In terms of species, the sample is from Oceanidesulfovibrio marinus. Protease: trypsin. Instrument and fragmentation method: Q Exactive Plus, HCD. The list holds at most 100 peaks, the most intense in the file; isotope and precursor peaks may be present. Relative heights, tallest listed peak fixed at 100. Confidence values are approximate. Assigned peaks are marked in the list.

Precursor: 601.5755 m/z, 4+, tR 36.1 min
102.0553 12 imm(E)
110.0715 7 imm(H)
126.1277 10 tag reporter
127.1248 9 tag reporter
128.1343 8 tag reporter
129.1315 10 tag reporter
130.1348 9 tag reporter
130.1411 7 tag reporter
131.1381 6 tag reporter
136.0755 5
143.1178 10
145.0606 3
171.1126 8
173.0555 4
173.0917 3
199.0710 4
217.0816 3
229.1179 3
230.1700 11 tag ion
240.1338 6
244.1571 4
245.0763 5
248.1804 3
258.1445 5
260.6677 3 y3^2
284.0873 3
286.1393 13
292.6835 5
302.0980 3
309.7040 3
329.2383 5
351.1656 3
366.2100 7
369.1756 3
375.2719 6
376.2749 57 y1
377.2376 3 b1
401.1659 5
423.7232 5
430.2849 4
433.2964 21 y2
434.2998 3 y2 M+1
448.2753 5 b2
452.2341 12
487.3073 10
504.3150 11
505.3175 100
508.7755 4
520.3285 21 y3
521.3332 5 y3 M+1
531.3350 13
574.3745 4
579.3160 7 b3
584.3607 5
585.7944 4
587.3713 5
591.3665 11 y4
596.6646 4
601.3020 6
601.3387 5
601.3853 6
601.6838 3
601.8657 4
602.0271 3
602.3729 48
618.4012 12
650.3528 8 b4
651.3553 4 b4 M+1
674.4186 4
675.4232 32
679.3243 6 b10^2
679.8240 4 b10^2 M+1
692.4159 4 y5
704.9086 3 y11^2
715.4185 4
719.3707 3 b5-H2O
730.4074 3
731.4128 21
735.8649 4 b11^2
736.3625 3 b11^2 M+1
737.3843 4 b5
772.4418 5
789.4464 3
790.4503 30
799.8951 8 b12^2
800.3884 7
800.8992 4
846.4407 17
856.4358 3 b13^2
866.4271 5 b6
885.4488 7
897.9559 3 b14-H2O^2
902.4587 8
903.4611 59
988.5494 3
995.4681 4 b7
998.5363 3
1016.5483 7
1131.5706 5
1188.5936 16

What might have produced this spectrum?
[TMT6plex]-FAMASEEPQHIQLTASGK[TMT6plex]
Confidence: firm

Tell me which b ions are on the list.
b1, b2, b3, b4, b5, b6, b7, b10, b11, b12 and b13.

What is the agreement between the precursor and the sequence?
Calc. m/z 601.5740, error +2.5 ppm.